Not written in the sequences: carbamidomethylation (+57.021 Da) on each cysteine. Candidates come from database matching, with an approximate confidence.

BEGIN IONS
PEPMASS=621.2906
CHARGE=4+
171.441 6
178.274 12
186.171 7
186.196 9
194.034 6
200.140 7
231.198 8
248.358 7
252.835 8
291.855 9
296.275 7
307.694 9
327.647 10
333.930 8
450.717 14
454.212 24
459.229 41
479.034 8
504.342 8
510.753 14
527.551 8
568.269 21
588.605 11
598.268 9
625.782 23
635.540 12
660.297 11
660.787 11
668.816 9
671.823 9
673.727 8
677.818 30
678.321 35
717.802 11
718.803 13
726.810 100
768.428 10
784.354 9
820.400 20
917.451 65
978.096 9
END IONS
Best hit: no reliable match

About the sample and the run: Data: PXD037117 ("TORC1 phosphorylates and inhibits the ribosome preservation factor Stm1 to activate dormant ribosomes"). Species in the dataset: Saccharomyces cerevisiae and Homo sapiens. Recorded for this sample: extract: phosphopeptides (Fe(III)-IMAC enrichment). MS used: Orbitrap Fusion Lumos.